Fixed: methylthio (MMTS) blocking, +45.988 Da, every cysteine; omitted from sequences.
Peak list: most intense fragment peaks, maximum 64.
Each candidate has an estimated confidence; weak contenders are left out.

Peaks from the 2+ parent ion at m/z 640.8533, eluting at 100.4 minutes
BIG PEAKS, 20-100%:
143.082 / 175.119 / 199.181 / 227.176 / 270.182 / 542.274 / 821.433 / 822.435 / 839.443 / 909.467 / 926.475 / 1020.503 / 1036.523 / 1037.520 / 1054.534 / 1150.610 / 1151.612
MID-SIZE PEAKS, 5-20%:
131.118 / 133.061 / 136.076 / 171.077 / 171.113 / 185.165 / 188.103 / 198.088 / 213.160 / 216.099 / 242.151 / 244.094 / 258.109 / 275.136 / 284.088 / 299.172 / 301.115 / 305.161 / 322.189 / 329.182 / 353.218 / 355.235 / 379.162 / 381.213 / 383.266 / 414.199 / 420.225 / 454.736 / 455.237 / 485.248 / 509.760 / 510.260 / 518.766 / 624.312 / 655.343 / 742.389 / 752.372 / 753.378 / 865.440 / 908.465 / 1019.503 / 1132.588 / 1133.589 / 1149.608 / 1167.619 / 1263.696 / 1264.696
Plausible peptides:
1) ILQSPTVGYFR, probability 99%
PTMs: none; Monoisotopic mass: 1279.6925 Da; Share of listed intensity explained: 55%; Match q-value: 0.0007; Specificity: one end was not made by the enzyme; Stretches of unproven order: T6-V7
Labelled peaks: 175.119 [y1]; 322.189 [y2]; 485.248 [y3]; 542.274 [y4]; 742.389 [y6]; 839.443 [y7]; 420.225 [y7²⁺]; 926.475 [y8]; 1054.534 [y9]; 1167.619 [y10]; 227.176 [b2]; 355.235 [b3]; 305.161 [y2-NH3]; 624.312 [y5-NH3]; 821.433 [y7-H2O]; 908.465 [y8-H2O]; 454.736 [y8-H2O²⁺]; 1036.523 [y9-H2O]; 518.766 [y9-H2O²⁺]; 1149.608 [y10-H2O]; 199.181 [a2]; 188.103 [internal QS-CO]; 198.088 [internal QS-H2O]; 216.099 [internal QS]; 242.151 [internal LQ]; 329.182 [internal LQS]; 414.199 [internal QSPT]; 136.076 [imm(Y)]; 455.237 [y8-H2O²⁺ M+1]

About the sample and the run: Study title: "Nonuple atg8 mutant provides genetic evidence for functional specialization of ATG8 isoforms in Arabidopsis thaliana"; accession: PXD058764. Taxon: Arabidopsis thaliana. Experimental condition: strain: Col-0; material: seedlings, 7-day-old; extract: streptavidin pull-down of biotinylated proteins, on-bead trypsin digest. Digestion was done with trypsin. Acquisition details: instrument Orbitrap Exploris 480, fragmentation HCD.